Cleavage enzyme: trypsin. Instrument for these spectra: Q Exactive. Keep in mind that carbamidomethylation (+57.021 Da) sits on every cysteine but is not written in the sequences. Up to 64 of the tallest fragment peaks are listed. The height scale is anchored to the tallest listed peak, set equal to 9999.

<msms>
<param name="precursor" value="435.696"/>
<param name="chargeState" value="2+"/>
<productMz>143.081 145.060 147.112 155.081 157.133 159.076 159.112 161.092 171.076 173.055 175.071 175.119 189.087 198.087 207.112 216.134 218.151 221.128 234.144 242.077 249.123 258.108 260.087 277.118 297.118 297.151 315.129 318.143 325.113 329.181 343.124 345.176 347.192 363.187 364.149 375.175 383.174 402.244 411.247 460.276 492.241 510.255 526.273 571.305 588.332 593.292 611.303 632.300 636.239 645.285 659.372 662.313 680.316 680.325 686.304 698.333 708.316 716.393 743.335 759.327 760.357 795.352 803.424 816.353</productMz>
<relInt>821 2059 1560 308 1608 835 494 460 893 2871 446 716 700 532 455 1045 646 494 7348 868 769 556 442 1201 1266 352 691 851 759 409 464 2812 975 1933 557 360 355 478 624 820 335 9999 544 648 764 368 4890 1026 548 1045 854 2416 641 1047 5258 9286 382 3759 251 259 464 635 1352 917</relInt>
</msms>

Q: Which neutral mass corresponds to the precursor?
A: M = (m/z − 1.00728) × 2 = 869.377 Da.

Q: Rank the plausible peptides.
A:
1. GDSTFESK | 99%

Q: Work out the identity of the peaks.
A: y(1) = 147.112; y(2) = 234.144; y(3) = 363.187; y(4) = 510.255; y(5) = 611.303; y(6) = 698.333; b(2) = 173.055; b(3) = 260.087; y(2)-H2O = 216.134; y(3)-H2O = 345.176; y(4)-H2O = 492.241; y(5)-H2O = 593.292; y(5)-H2O(2+) = 297.151; y(6)-H2O = 680.325; y(7)-H2O = 795.352; b(3)-H2O = 242.077; b(4)-H2O = 343.124; a(2) = 145.060; int. ST-CO = 161.092; int. ST-H2O = 171.076; int. ST = 189.087; int. TF-CO = 221.128; int. TF = 249.123; int. FE = 277.118; int. FES = 364.149